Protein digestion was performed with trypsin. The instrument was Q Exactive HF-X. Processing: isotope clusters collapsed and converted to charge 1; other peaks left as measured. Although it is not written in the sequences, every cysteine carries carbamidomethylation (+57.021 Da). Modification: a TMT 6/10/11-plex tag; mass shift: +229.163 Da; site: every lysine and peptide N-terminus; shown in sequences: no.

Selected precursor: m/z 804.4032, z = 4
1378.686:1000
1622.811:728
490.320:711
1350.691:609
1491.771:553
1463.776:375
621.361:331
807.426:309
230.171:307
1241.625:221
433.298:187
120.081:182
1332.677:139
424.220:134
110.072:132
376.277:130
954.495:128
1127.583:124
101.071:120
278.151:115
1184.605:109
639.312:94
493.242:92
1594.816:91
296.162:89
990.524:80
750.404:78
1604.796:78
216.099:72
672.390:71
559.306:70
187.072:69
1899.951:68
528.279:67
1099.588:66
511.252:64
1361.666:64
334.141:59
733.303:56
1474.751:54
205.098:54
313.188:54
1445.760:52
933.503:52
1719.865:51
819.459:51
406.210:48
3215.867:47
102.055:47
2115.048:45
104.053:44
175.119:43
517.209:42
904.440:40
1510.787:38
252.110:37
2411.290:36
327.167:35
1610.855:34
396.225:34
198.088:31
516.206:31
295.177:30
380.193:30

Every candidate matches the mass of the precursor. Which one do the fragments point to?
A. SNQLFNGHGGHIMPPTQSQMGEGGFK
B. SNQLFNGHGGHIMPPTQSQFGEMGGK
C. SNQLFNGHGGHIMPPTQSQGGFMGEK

Candidate B: SNQLFNGHGGHIMPPTQSQFGEMGGK. Matched b and y ions per candidate: 14 for A, 19 for B and 14 for C.

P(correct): 0.99
Assignments: 101.071 (imm. Q); 102.055 (imm. E); 104.053 (imm. M); 110.072 (imm. H); 120.081 (imm. F); 187.072 (internal GE); 198.088 (internal QS-H2O); 205.098 (internal FG); 216.099 (internal QS); 230.171 (cleaved tag); 252.110 (internal GHG); 278.151 (internal PPT-H2O); 296.162 (internal PPT); 327.167 (internal PTQ); 334.141 (internal FGE); 376.277 (y1); 424.220 (internal PPTQ); 433.298 (y2); 490.320 (y3); 511.252 (internal PPTQS); 559.306 (b3); 621.361 (y4); 639.312 (internal PPTQSQ); 672.390 (b4); 750.404 (y5); 807.426 (y6); 819.459 (b5); 933.503 (b6); 954.495 (y7); 990.524 (b7); 1099.588 (a8); 1127.583 (b8); 1184.605 (b9); 1241.625 (b10); 1350.691 (a11); 1361.666 (b11-NH3); 1378.686 (b11); 1463.776 (a12); 1474.751 (b12-NH3); 1491.771 (b12); 1594.816 (a13); 1604.796 (b13-H2O); 1622.811 (b13); 1719.865 (b14); 1899.951 (b16-H2O); 2115.048 (b18-H2O)